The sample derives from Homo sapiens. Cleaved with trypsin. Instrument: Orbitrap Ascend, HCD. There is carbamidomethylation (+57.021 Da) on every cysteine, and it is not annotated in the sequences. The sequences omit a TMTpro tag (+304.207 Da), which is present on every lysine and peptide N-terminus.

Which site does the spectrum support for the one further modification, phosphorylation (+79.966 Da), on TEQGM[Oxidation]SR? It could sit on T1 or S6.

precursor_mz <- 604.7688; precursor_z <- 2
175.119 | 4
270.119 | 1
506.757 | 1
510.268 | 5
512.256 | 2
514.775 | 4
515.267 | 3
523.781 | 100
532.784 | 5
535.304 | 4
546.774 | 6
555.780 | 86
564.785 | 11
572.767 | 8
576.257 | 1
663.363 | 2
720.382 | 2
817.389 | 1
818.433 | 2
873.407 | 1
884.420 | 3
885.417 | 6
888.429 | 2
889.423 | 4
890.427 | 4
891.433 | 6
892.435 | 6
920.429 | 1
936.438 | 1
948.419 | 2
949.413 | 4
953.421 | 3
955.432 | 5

Result: site S6, TEQGM[Oxidation]S[Phospho]R. S6 accounts for b2 at 535.304, b3 at 663.363 and b4 at 720.382, which T1 cannot do.

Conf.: very high
Fragment matches:
| m/z | ion |
|---|---|
| 175.12 | y1 |
| 535.30 | b2 |
| 555.78 | parent-H3PO4^2 |
| 572.77 | parent-CH4SO^2 |
| 576.26 | y5-H3PO4 |
| 663.36 | b3 |
| 720.38 | b4 |
| 936.44 | b6-H3PO4 |